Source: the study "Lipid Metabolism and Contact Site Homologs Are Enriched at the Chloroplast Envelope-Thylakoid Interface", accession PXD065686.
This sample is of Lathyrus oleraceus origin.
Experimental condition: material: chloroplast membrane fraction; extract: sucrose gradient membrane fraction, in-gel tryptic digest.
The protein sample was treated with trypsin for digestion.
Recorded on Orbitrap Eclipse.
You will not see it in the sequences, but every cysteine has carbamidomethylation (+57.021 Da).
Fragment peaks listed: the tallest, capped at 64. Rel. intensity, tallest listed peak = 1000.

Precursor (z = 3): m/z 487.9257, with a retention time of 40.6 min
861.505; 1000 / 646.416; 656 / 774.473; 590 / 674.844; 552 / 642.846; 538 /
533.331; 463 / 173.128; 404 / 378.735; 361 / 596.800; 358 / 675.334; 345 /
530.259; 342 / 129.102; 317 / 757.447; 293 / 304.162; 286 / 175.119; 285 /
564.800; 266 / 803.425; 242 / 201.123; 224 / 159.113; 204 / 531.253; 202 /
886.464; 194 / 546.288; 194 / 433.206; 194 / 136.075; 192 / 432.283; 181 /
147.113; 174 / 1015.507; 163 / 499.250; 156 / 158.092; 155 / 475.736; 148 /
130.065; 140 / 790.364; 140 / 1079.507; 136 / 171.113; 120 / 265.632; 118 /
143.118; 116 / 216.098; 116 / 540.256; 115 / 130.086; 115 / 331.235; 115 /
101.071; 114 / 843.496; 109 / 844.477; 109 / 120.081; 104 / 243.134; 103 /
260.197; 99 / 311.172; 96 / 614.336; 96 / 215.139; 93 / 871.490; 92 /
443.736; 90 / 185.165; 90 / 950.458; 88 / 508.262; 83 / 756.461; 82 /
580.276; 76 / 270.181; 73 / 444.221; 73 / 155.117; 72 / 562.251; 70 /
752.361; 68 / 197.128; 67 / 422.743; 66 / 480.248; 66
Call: IGVLEM[Oxidation]KEIEER
Estimated probability: 99%
Modifications: oxidation on M6 | Theoretical neutral mass: 1460.7545 Da | Share of listed intensity explained: 37% | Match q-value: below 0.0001 | Measured neutral mass: 1460.755 Da
Marked peaks: y1 = 175.12; y2 = 304.16; y3 = 433.21; y4 = 546.29; y5 = 675.33; y6 = 803.43; y7 = 950.46; y7++ = 475.74; y8 = 1079.51; y8++ = 540.26; y9++ = 596.80; y11++ = 674.84; b2 = 171.11; b3 = 270.18; y1-NH3 = 158.09; y7-CH4SO = 886.46; y7-CH4SO++ = 443.74; y8-CH4SO = 1015.51; y8-H2O++ = 531.25; y9-CH4SO++ = 564.80; y11-CH4SO++ = 642.85; a2 = 143.12